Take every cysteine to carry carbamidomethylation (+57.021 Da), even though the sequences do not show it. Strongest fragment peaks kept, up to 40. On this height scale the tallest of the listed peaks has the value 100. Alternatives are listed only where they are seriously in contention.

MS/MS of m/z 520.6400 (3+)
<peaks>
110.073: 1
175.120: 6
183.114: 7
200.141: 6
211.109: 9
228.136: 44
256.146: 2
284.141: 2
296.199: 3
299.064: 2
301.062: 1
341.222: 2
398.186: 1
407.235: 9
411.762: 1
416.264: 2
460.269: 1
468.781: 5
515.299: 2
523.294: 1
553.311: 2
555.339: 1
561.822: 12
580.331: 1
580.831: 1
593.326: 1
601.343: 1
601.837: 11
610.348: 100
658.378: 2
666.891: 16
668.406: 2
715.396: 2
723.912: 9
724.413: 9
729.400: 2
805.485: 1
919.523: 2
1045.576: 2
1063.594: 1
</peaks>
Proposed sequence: LNIPWNHIRLQR [very high, 99%]
Modified residues: none
Precursor error: +8.8 ppm
Matched intensity: 90%
Backbone bonds with an ion: 8 of 11
Protein: L-aminoadipate-semialdehyde dehydrogenase-phosphopantetheinyl transferase (AASDHPPT, Q9NRN7)
Protein's organism: Homo sapiens
Precursor neutral mass: 1558.898 Da
Order taken from the database: H7-R9, L10-Q11
Assignments: [(610.35, "y9^2+"), (228.14, "b2"), (666.89, "y10^2+"), (561.82, "y8^2+"), (601.84, "y9-17^2+"), (407.24, "y9^3+"), (724.41, "y11^2+ M+1"), (723.91, "y11^2+"), (211.11, "b2-17"), (200.14, "a2"), (175.12, "y1"), (468.78, "y7^2+"), (284.14, "internal PW"), (256.15, "internal PW-28"), (658.38, "y10-17^2+"), (715.40, "y11-17^2+"), (919.52, "y7-17"), (553.31, "y8-17^2+"), (416.26, "y3"), (341.22, "b3"), (411.76, "y6^2+"), (555.34, "y4-17"), (805.49, "y6-17"), (398.19, "internal PWN"), (460.27, "y7-17^2+"), (110.07, "imm. H")]

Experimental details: Sample species: Homo sapiens. The protein sample was treated with trypsin for digestion. Fragmentation was done with HCD.